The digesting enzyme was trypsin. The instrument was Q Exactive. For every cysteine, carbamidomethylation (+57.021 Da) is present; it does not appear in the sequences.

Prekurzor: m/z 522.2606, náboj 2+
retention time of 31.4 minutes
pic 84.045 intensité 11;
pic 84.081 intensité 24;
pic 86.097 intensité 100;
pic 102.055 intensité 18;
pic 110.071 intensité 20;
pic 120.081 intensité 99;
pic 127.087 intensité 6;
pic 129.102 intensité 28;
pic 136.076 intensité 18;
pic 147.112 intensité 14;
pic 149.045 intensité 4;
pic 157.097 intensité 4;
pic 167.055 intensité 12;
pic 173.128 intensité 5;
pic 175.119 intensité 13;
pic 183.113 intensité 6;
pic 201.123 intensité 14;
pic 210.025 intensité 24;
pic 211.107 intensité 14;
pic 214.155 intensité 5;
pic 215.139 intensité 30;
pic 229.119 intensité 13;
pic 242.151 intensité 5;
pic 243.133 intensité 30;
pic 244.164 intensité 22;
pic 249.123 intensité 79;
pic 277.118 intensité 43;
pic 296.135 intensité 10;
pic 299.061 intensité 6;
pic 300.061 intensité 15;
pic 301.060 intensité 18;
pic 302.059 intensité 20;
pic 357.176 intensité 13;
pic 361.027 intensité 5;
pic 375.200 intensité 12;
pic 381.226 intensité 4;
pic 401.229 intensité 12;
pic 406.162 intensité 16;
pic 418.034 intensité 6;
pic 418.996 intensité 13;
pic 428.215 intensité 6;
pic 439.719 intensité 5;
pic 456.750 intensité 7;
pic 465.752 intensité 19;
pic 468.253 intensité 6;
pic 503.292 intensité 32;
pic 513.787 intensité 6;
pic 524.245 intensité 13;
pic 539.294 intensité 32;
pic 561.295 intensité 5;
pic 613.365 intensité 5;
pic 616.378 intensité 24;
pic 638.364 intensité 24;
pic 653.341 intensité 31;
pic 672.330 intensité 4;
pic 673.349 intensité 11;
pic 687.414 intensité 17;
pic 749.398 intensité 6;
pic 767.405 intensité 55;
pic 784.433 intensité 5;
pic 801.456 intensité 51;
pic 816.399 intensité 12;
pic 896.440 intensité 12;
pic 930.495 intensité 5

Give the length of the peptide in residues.
9 residues.

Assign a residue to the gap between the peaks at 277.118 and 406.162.
The observed gap, 129.044, agrees with the residue mass of glutamate (E), 129.043.

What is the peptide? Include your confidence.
{"FEEVASHPK": "firm"}

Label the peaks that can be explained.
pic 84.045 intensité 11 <imm. E-H2O>;
pic 84.081 intensité 24 <imm. K-NH3>;
pic 86.097 intensité 100 <?>;
pic 102.055 intensité 18 <imm. E>;
pic 110.071 intensité 20 <imm. H>;
pic 120.081 intensité 99 <imm. F>;
pic 127.087 intensité 6 <?>;
pic 129.102 intensité 28 <y1-H2O>;
pic 136.076 intensité 18 <?>;
pic 147.112 intensité 14 <y1>;
pic 149.045 intensité 4 <?>;
pic 157.097 intensité 4 <?>;
pic 167.055 intensité 12 <?>;
pic 173.128 intensité 5 <?>;
pic 175.119 intensité 13 <?>;
pic 183.113 intensité 6 <?>;
pic 201.123 intensité 14 <?>;
pic 210.025 intensité 24 <?>;
pic 211.107 intensité 14 <?>;
pic 214.155 intensité 5 <?>;
pic 215.139 intensité 30 <?>;
pic 229.119 intensité 13 <?>;
pic 242.151 intensité 5 <?>;
pic 243.133 intensité 30 <?>;
pic 244.164 intensité 22 <y2>;
pic 249.123 intensité 79 <a2>;
pic 277.118 intensité 43 <b2>;
pic 296.135 intensité 10 <internal-ASH>;
pic 299.061 intensité 6 <?>;
pic 300.061 intensité 15 <?>;
pic 301.060 intensité 18 <?>;
pic 302.059 intensité 20 <?>;
pic 357.176 intensité 13 <?>;
pic 361.027 intensité 5 <?>;
pic 375.200 intensité 12 <y7-H2O^2>;
pic 381.226 intensité 4 <y3>;
pic 401.229 intensité 12 <?>;
pic 406.162 intensité 16 <b3>;
pic 418.034 intensité 6 <?>;
pic 418.996 intensité 13 <?>;
pic 428.215 intensité 6 <?>;
pic 439.719 intensité 5 <y8-H2O^2>;
pic 456.750 intensité 7 <?>;
pic 465.752 intensité 19 <?>;
pic 468.253 intensité 6 <y4>;
pic 503.292 intensité 32 <?>;
pic 513.787 intensité 6 <?>;
pic 524.245 intensité 13 <?>;
pic 539.294 intensité 32 <y5>;
pic 561.295 intensité 5 <?>;
pic 613.365 intensité 5 <?>;
pic 616.378 intensité 24 <?>;
pic 638.364 intensité 24 <y6>;
pic 653.341 intensité 31 <?>;
pic 672.330 intensité 4 <?>;
pic 673.349 intensité 11 <?>;
pic 687.414 intensité 17 <?>;
pic 749.398 intensité 6 <y7-H2O>;
pic 767.405 intensité 55 <y7>;
pic 784.433 intensité 5 <?>;
pic 801.456 intensité 51 <?>;
pic 816.399 intensité 12 <?>;
pic 896.440 intensité 12 <y8>;
pic 930.495 intensité 5 <?>
Further peaks fit a co-eluting peptide: IENAIAERK [z=2] - 243.133 (b2) | 357.176 (b3) | 428.215 (b4) | 503.292 (y4) | 616.378 (y5) | 687.414 (y6) | 801.456 (y7) | 930.495 (y8)